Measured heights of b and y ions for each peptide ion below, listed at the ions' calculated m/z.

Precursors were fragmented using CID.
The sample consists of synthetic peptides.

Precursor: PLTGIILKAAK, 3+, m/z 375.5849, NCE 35
147.113=3% = y1
211.144=11% = b2
218.150=2% = y2
265.687=7% = y5 2+
289.187=8% = y3
312.192=3% = b3
322.229=9% = y6 2+
369.213=32% = b4
378.771=2% = y7 2+
407.281=9% = y8 2+
417.282=13% = y4
418.784=3% = b8 2+
454.302=7% = b9 2+
457.805=100% = y9 2+
482.297=19% = b5
489.821=3% = b10 2+
514.347=35% = y10 2+
530.366=21% = y5
595.381=9% = b6
643.450=10% = y6
708.465=2% = b7
756.534=1% = y7
813.556=3% = y8

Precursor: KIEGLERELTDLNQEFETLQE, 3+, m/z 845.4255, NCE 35
276.119=4% = y2
389.203=2% = y3
490.251=3% = y4
534.806=2% = b9 2+
585.330=5% = b10 2+
619.293=3% = y5
642.843=5% = b11 2+
699.385=12% = b12 2+
756.407=7% = b13 2+
766.362=4% = y6
820.436=9% = b14 2+
884.957=17% = b15 2+
895.404=2% = y7
958.492=18% = b16 2+
1023.463=36% = y8
1073.537=34% = b18 2+
1082.524=3% = y18 2+
1130.079=100% = b19 2+
1137.506=5% = y9
1147.045=1% = y19 2+
1194.108=40% = b20 2+
1203.587=1% = y20 2+

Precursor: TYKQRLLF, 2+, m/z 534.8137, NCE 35
166.086=16% = y1
261.140=1% = b4 2+
265.118=22% = b2
274.681=1% = y4 2+
279.170=10% = y2
338.711=2% = y5 2+
339.190=3% = b5 2+
392.254=2% = y3
393.213=8% = b3
395.732=14% = b6 2+
402.758=82% = y6 2+
452.274=100% = b7 2+
484.290=24% = y7 2+
521.272=18% = b4
548.355=16% = y4
676.414=61% = y5
677.373=29% = b5
790.457=16% = b6
804.509=46% = y6
903.541=12% = b7

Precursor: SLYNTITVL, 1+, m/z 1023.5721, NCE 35
546.350=4% = y5
579.277=6% = b5
660.393=89% = y6
692.361=26% = b6
793.409=13% = b7
823.456=2% = y7
892.477=100% = b8